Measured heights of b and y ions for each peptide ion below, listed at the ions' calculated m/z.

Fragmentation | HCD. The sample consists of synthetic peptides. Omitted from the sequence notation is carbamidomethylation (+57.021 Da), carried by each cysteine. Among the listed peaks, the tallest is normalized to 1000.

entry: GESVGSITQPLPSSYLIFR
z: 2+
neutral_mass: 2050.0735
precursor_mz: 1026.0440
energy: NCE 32
peak_mz: [175.119, 187.071, 274.103, 322.187, 373.172, 430.193, 435.271, 517.225, 548.355, 596.840, 630.309, 711.419, 731.357, 798.451, 859.416, 885.483, 956.468, 982.536, 1069.552, 1095.620, 1192.672, 1320.731, 1421.779, 1534.863, 1621.895, 1678.916]
y: [49, 73, 92, 72, 20, 10, 42, 26, 26, 7, 29, 19, 18, 20, 14, 16, 4, 346, 9, 46, 1000, 137, 331, 53, 27, 55]
ion: ["y1", "b2", "b3", "y2", "b4", "b5", "y3", "b6", "y4", "y10²⁺", "b7", "y5", "b8", "y6", "b9", "y7", "b10", "y8", "b11", "y9", "y10", "y11", "y12", "y13", "y14", "y15"]

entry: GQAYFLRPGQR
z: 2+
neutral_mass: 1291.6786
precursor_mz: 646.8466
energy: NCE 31
peak_mz: [175.119, 186.087, 257.124, 457.252, 554.307, 836.441, 1118.574]
y: [649, 867, 810, 1000, 204, 266, 344]
ion: ["y1", "b2", "b3", "y4", "y9²⁺", "b7", "b10"]

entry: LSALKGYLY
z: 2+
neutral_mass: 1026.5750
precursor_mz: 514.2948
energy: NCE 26
peak_mz: [182.081, 201.123, 272.160, 295.165, 367.216, 385.245, 414.237, 423.758, 457.753, 513.340, 515.250, 570.361, 643.345, 733.424, 756.429, 827.466, 846.508, 914.498]
y: [1000, 434, 69, 183, 23, 57, 15, 36, 19, 36, 11, 19, 180, 560, 249, 886, 960, 785]
ion: ["y1", "b2", "b3", "y2", "b7²⁺", "b4", "y7²⁺", "b8²⁺", "y8²⁺", "b5", "y4", "b6", "y5", "b7", "y6", "y7", "b8", "y8"]

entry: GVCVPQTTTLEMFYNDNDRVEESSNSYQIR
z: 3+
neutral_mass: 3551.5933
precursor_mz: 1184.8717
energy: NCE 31
peak_mz: [157.097, 175.119, 317.128, 416.196, 734.363, 848.898, 954.464, 963.433, 1044.964, 1083.506, 1118.499, 1184.019, 1186.577, 1212.549, 1248.540, 1305.082, 1311.618, 1355.606, 1406.130, 1456.654, 1467.719, 1520.683, 1569.209, 1618.744]
y: [75, 132, 1000, 64, 88, 97, 52, 40, 79, 47, 86, 126, 68, 39, 121, 47, 25, 90, 96, 97, 65, 39, 309, 28]
ion: ["b2", "y1", "b3", "b4", "y12²⁺", "y14²⁺", "y8", "y16²⁺", "y17²⁺", "y9", "y18²⁺", "y19²⁺", "b11", "y10", "y20²⁺", "y21²⁺", "y11", "y22²⁺", "y23²⁺", "y24²⁺", "y12", "y25²⁺", "y26²⁺", "y27²⁺"]

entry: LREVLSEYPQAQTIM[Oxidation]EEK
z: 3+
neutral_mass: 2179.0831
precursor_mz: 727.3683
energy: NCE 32
peak_mz: [147.113, 276.155, 349.713, 405.198, 414.235, 495.766, 498.303, 552.233, 595.790, 608.322, 611.388, 643.841, 665.317, 677.321, 698.420, 766.365, 827.462, 894.424, 965.461, 990.525, 1093.519, 1190.572, 1215.637]
y: [81, 71, 16, 28, 57, 17, 49, 169, 370, 17, 120, 21, 82, 54, 95, 169, 1000, 148, 331, 868, 85, 192, 37]
ion: ["y1", "y2", "b6²⁺", "y3", "b7²⁺", "b8²⁺", "b4", "y4", "y10²⁺", "b10²⁺", "b5", "b11²⁺", "y5", "y11²⁺", "b6", "y6", "b7", "y7", "y8", "b8", "y9", "y10", "b10"]

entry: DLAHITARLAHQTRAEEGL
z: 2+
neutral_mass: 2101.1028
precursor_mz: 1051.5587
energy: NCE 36
peak_mz: [229.118, 300.155, 437.214, 550.298, 600.336, 651.346, 664.365, 674.347, 714.889, 722.383, 726.389, 775.394, 776.913, 792.940, 828.458, 833.455, 878.484, 892.979, 901.985, 903.453, 937.503, 957.501, 986.011, 991.568, 994.045, 1040.512, 1062.605, 1111.549, 1199.664, 1224.633, 1327.723]
y: [37, 15, 371, 137, 19, 54, 32, 33, 14, 20, 31, 56, 41, 142, 27, 45, 64, 204, 66, 44, 168, 288, 125, 25, 1000, 62, 61, 85, 43, 63, 13]
ion: ["b2", "b3", "b4", "b5", "b11²⁺", "b6", "b12²⁺", "y6", "b13²⁺", "b7", "y13²⁺", "y7", "y14²⁺", "b14²⁺", "b15²⁺", "y15²⁺", "b8", "b16²⁺", "y16²⁺", "y8", "y17²⁺", "b17²⁺", "b18²⁺", "b9", "y18²⁺", "y9", "b10", "y10", "b11", "y11", "b12"]